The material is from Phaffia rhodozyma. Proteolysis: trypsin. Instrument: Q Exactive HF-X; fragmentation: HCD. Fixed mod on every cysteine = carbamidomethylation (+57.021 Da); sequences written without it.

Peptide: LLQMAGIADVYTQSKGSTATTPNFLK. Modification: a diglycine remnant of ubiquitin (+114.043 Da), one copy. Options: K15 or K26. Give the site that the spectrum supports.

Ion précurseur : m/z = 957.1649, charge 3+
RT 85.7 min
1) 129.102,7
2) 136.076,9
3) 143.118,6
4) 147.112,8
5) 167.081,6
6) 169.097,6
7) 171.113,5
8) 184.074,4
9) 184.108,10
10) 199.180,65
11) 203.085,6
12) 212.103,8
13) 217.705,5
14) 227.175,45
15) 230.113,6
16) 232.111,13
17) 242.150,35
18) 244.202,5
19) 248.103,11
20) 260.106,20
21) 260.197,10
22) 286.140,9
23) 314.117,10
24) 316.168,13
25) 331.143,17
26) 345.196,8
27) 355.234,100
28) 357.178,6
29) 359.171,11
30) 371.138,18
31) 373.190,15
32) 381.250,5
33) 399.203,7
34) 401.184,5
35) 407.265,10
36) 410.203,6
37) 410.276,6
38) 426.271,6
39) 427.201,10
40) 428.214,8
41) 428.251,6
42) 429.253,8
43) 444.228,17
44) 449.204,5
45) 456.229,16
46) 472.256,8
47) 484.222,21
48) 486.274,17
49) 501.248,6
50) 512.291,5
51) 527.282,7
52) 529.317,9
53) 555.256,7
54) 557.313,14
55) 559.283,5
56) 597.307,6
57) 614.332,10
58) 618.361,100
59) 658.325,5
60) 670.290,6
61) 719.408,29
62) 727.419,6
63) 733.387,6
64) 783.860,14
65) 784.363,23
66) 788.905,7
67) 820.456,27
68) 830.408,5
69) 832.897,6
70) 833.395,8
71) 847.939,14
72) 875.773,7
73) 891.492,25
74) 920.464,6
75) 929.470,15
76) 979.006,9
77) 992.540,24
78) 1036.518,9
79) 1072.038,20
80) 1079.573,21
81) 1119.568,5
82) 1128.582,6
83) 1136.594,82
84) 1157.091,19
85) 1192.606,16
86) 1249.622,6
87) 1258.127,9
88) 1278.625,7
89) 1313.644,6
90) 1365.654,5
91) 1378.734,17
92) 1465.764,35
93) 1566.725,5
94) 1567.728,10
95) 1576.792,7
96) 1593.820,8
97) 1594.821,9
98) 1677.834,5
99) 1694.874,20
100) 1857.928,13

K15 carries the modification: LLQMAGIADVYTQSK(gg)GSTATTPNFLK. Compatible with y5 at 618.361, y6 at 719.408 and y11 at 1136.594: K15. Not compatible: K26.

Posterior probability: 99%
Interpreted peaks:
* 129.102 = y1-H2O
* 136.076 = imm Y
* 143.118 = int GI-CO
* 147.112 = y1
* 171.113 = int GI
* 184.108 = int PN-CO
* 199.180 = a2
* 203.085 = int MA
* 212.103 = int PN
* 227.175 = b2
* 230.113 = int TQ
* 232.111 = int QM-CO
* 242.150 = int LQ
* 260.106 = int QM
* 260.197 = y2
* 286.140 = int ADV
* 331.143 = int QMA
* 355.234 = b3
* 357.178 = int GIAD
* 359.171 = int PNF
* 373.190 = int LQM
* 407.265 = y3
* 444.228 = int LQMA
* 449.204 = int ADVY
* 472.256 = int PNFL
* 486.274 = b4
* 529.317 = a5
* 557.313 = b5
* 559.283 = int TQSK(gg)
* 597.307 = b6-NH3
* 614.332 = b6
* 618.361 = y5
* 719.408 = y6
* 727.419 = b7
* 733.387 = y13 2+
* 788.905 = y14-NH3 2+
* 820.456 = y7
* 847.939 = y15 2+
* 891.492 = y8
* 920.464 = y16-H2O 2+
* 929.470 = y16 2+
* 979.006 = y17 2+
* 992.540 = y9
* 1036.518 = y18 2+
* 1072.038 = y19 2+
* 1079.573 = y10
* 1119.568 = y11-NH3
* 1128.582 = y20 2+
* 1136.594 = y11
* 1157.091 = y21 2+
* 1192.606 = y22 2+
* 1249.622 = y23-NH3 2+
* 1258.127 = y23 2+
* 1313.644 = y24-NH3 2+
* 1378.734 = y12
* 1465.764 = y13
* 1576.792 = y14-NH3
* 1593.820 = y14
* 1594.821 = y14 13C
* 1677.834 = y15-NH3
* 1694.874 = y15
* 1857.928 = y16